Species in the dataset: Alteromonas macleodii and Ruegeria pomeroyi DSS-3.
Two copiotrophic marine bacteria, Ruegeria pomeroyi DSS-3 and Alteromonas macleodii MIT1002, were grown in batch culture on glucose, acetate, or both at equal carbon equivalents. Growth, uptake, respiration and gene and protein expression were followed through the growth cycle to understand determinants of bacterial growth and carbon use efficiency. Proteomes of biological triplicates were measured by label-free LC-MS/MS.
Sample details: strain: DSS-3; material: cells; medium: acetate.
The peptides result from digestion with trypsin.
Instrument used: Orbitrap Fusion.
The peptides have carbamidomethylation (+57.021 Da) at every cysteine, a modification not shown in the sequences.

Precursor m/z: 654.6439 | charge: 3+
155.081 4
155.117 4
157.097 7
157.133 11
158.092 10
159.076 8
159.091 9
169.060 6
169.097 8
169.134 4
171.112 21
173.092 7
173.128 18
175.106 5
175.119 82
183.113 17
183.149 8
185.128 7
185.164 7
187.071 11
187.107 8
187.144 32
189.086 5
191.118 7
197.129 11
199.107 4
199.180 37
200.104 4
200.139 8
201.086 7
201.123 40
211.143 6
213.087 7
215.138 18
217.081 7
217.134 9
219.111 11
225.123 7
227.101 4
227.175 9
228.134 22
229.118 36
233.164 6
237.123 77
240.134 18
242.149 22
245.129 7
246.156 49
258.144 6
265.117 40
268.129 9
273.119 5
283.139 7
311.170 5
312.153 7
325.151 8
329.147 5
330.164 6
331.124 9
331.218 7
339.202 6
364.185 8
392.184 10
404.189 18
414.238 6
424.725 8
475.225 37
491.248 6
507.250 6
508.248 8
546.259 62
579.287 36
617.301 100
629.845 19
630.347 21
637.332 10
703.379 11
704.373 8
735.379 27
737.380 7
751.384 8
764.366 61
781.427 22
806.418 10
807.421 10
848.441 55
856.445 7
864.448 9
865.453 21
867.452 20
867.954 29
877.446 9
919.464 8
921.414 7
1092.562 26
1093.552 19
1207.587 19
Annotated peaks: y1-17 = 158.092; y1 = 175.119; a2 = 237.123; b2 = 265.117; y2-17 = 273.119; int. SEN = 331.124; b3 = 364.185; int. YVE = 392.184; y3 = 404.189; y4 = 475.225; int. YVEV = 491.248; y5 = 546.259; y6 = 617.301; y7 = 764.366; y8 = 877.446
Hits:
#1 TYVEVYSENLFAAANDR (99%)
Modified residues: none; Formula: C87H128N22O30; Theoretical neutral mass: 1960.9167 Da; Bonds covered: 9 of 16; Protein's organism: Ruegeria pomeroyi; Residues the ladder does not order: T1-Y2, E4-N9, N15-D16